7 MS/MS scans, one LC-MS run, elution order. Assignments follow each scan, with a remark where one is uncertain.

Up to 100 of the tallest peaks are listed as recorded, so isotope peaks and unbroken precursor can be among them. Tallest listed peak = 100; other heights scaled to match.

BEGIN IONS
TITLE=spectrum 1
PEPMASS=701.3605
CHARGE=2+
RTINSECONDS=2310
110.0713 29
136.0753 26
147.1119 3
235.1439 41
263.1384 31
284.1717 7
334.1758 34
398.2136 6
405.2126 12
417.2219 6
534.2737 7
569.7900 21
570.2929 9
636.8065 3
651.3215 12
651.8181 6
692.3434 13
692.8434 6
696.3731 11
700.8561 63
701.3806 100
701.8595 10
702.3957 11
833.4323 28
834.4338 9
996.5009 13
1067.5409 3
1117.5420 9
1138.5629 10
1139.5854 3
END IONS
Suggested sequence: unidentified

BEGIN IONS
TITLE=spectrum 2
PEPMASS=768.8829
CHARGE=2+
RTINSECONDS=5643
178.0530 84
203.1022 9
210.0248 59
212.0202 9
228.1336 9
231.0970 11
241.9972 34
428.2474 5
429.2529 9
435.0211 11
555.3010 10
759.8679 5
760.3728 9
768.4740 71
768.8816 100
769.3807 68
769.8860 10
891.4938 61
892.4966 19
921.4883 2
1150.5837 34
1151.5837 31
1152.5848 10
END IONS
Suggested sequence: no reliable match

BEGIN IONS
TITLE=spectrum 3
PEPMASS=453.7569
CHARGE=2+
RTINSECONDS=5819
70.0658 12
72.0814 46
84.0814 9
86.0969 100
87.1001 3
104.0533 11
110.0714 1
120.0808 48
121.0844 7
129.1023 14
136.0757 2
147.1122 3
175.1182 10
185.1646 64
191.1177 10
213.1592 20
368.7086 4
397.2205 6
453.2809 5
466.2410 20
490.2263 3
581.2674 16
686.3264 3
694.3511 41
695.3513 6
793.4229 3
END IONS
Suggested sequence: LVIDGYAR
Certainty: probable
Labelled peaks: 72.0814 imm(V), 86.0969 imm(L/I), 87.1001 imm(L/I) isotope, 136.0757 imm(Y), 175.1182 y1, 185.1646 a2, 213.1592 b2, 466.2410 y4, 581.2674 y5, 694.3511 y6, 695.3513 y6 isotope, 793.4229 y7

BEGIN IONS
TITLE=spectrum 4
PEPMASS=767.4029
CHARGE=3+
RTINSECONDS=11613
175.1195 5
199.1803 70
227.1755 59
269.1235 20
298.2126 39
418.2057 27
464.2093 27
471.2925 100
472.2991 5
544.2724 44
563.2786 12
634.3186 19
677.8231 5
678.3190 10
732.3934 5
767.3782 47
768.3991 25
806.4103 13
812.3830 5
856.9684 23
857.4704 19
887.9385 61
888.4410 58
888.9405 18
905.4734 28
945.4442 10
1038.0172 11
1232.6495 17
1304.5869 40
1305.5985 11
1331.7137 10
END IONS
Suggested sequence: LLALDPDTGAEIWRYDPQVK
Certainty: probable
Labelled peaks: 199.1803 a2, 227.1755 b2, 298.2126 b3, 471.2925 y4, 472.2991 y4 isotope, 887.9385 y15++, 888.4410 y15++ isotope, 888.9405 y15++ 2nd isotope, 905.4734 y7, 945.4442 y16++

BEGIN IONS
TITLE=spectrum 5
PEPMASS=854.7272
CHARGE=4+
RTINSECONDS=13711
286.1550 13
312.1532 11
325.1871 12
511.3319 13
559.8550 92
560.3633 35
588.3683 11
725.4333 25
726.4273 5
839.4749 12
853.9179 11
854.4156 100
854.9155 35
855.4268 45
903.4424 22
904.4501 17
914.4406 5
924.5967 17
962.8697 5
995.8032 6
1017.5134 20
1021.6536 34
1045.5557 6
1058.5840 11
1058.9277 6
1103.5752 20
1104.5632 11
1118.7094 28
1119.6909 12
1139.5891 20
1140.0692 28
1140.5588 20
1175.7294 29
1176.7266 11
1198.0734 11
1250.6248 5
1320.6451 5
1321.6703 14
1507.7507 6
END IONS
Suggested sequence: QLSAEGVLSLRPDVLVGTEEM(ox)GPPPVLAQIRK
Certainty: possible
Labelled peaks: 312.1532 b3-NH3, 511.3319 y9++, 559.8550 y10++, 588.3683 y11++, 839.4749 b16++, 924.5967 y8, 1021.6536 y9, 1118.7094 y10, 1175.7294 y11, 1176.7266 y11 isotope

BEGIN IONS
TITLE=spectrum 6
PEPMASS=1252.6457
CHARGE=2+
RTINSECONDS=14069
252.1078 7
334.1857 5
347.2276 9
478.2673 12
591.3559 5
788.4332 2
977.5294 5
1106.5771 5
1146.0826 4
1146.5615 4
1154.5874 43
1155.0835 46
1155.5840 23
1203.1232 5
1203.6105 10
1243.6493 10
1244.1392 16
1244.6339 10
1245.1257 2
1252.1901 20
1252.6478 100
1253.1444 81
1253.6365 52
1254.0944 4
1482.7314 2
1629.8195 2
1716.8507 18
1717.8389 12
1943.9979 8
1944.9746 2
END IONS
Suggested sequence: VPHNLNLSFNYVEGESLLMSLK
Certainty: confident
Labelled peaks: 252.1078 int HN, 334.1857 b3, 347.2276 y3, 478.2673 y4, 591.3559 y5, 788.4332 b7, 977.5294 y9, 1106.5771 y10, 1146.0826 y20-NH3++, 1154.5874 y20++, 1155.0835 y20++ isotope, 1155.5840 y20++ 2nd isotope, 1203.1232 y21++, 1243.6493 prec-H2O++, 1244.1392 prec-NH3++, 1244.6339 prec-NH3++ isotope, 1245.1257 prec-NH3++ 2nd isotope, 1252.6478 prec++, 1253.1444 prec++ isotope, 1253.6365 prec++ 2nd isotope, 1482.7314 y13, 1629.8195 y14, 1716.8507 y15, 1943.9979 y17

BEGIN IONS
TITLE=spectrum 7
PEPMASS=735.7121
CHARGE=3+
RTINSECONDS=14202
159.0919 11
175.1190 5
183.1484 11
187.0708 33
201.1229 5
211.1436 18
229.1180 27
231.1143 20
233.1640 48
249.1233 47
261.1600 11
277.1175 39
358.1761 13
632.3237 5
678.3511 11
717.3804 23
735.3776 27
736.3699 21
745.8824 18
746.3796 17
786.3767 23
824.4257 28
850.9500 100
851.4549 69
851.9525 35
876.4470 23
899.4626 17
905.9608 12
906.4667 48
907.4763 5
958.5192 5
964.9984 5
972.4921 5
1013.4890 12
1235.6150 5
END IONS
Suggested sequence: EFVEPLAAINKEWGELTMK
Certainty: possible
Alternatives: EFVEPLAALNKEWGELTMK [possible]
Mass alone cannot separate the I and L versions.
Labelled peaks (best match): 159.0919 imm(W), 183.1484 int PL-CO, 187.0708 int GE, 201.1229 int VE-CO, 211.1436 int PL, 229.1180 int VE, 249.1233 a2, 277.1175 b2, 358.1761 b3-H2O, 678.3511 y6, 745.8824 y13++, 746.3796 y13++ isotope, 850.9500 y15++, 851.4549 y15++ isotope, 851.9525 y15++ 2nd isotope, 906.4667 y16-H2O++, 964.9984 y17++, 1235.6150 y10

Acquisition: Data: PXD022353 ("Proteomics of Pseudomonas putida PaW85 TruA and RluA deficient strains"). The sample originates from Pseudomonas putida KT2440. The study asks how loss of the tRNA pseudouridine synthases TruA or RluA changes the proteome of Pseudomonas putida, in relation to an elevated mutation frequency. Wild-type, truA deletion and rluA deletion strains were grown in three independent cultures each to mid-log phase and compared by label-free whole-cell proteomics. Sample conditions: strain: PaW85 (KT2440 isogenic); material: whole cells; genotype: rluA deletion; medium: M9 glucose + casamino acids; time: mid-log phase. Protease for the digest: trypsin. Measurements were performed with LTQ Orbitrap XL as the instrument.